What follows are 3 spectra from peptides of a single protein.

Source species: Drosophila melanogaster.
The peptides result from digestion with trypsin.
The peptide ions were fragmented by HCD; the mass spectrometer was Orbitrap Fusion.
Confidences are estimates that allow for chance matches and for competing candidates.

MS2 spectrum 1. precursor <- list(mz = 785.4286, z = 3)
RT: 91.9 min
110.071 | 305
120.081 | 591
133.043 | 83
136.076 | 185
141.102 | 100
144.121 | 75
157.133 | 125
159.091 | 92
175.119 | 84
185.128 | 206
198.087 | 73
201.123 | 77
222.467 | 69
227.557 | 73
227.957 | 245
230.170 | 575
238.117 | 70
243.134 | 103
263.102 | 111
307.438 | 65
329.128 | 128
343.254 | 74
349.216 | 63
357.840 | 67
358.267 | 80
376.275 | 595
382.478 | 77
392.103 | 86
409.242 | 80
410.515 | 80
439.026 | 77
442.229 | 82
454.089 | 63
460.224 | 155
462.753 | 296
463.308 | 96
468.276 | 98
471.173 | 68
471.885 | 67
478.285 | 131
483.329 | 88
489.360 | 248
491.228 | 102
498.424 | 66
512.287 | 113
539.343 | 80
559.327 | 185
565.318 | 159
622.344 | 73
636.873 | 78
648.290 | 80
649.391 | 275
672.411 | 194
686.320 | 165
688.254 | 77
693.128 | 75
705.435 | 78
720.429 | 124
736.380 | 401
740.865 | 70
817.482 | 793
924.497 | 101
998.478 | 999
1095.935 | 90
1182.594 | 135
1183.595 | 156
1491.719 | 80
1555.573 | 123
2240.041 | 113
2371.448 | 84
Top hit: [TMT6plex]-TFSGNFDIALELPAC[Carbamidomethyl]IK[TMT6plex] - 0.99
Fragment assignments: 120.081 imm(F) | 133.043 imm(C(cam)) | 157.133 int(IA-CO) | 185.128 int(IA) | 230.170 whole tag | 243.134 int(LE) | 263.102 int(FD) | 329.128 int(PAC[Carbamidomethyl]) | 358.267 y1-H2O | 376.275 y1 | 409.242 y5^2 | 478.285 b2 | 489.360 y2 | 565.318 b3 | 622.344 b4 | 649.391 y3 | 720.429 y4 | 736.380 b5 | 817.482 y5 | 998.478 b7 | 1182.594 b9 | 1183.595 b9 M+1

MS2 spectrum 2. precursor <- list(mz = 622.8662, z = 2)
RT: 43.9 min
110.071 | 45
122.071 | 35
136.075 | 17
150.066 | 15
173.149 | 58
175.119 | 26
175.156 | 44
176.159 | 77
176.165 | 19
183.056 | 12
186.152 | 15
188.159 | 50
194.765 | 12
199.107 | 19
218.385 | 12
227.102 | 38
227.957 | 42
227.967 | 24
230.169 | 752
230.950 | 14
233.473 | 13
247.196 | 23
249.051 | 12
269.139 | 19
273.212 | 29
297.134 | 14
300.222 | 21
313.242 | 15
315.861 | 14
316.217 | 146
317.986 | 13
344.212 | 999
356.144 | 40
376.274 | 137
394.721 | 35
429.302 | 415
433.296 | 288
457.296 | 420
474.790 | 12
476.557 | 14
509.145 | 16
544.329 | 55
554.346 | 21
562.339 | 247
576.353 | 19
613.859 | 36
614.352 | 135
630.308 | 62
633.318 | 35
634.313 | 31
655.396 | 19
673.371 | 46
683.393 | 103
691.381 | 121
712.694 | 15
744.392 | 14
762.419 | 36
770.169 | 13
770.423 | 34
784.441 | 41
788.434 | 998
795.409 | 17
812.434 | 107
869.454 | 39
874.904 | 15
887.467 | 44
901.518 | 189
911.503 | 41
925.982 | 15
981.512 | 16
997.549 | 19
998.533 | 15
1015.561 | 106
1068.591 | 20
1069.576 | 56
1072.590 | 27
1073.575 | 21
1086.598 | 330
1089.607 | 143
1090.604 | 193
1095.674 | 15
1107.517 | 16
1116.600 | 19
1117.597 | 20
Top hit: [TMT6plex]-NLPEEGK[TMT6plex] - 0.99
Fragment assignments: 199.107 int(PE-CO) | 227.102 int(PE) | 230.169 whole tag | 316.217 a1 | 344.212 b1 | 356.144 int(PEE) | 376.274 y1 | 394.721 y5^2 | 429.302 a2 | 433.296 y2 | 457.296 b2 | 544.329 y3-H2O | 554.346 b3 | 562.339 y3 | 613.859 precursor-H2O^2 | 614.352 precursor-NH3^2 | 655.396 a4 | 673.371 y4-H2O | 683.393 b4 | 691.381 y4 | 770.423 y5-H2O | 784.441 a5 | 788.434 y5 | 795.409 b5-NH3 | 812.434 b5 | 869.454 b6 | 901.518 y6

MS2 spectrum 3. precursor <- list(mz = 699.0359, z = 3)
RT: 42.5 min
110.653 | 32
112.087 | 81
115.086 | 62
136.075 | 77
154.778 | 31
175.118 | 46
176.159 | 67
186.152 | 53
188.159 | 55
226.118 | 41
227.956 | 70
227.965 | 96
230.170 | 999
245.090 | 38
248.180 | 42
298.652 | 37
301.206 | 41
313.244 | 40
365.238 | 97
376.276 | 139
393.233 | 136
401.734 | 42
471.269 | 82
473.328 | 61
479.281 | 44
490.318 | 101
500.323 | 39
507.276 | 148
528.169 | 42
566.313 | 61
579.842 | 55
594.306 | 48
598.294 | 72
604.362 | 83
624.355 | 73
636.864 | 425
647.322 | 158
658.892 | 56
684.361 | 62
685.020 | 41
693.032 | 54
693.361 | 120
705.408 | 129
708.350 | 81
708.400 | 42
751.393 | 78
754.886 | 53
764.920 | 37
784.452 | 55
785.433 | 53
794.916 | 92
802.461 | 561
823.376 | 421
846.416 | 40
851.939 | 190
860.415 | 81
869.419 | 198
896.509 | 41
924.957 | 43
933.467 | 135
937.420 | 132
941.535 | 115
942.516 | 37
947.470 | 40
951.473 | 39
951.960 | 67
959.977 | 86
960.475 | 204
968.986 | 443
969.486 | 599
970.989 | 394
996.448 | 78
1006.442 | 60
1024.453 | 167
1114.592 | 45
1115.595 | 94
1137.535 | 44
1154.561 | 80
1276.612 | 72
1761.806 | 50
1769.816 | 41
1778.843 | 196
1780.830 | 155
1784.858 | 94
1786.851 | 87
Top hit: [TMT6plex]-YNSNDNSLRPTNNK[TMT6plex] - 0.99
Fragment assignments: 112.087 imm(R-NH3) | 136.075 imm(Y) | 230.170 whole tag | 365.238 a1 | 376.276 y1 | 393.233 b1 | 401.734 y5^2 | 471.269 y6-NH3^2 | 479.281 a2 | 490.318 y2 | 507.276 b2 | 566.313 a3 | 579.842 y8^2 | 594.306 b3 | 604.362 y3 | 636.864 y9^2 | 647.322 b9^2 | 693.032 precursor-H2O^3 | 693.361 precursor-NH3^3 | 705.408 y4 | 708.350 b4 | 751.393 y11^2 | 784.452 y5-H2O | 785.433 y5-NH3 | 794.916 y12^2 | 802.461 y5 | 823.376 b5 | 851.939 y13^2 | 860.415 b13^2 | 937.420 b6 | 941.535 y6-NH3 | 1006.442 b7-H2O | 1024.453 b7 | 1137.535 b8 | 1276.612 b9-NH3

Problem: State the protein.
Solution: Ataxin-2 homolog (Atx2, Q8SWR8).

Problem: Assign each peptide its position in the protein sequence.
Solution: YNSNDNSLRPTNNK (23-36), TFSGNFDIALELPACIK (89-105), NLPEEGK (108-114).

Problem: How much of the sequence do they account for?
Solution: 4% coverage, from 38 of 1084 residues.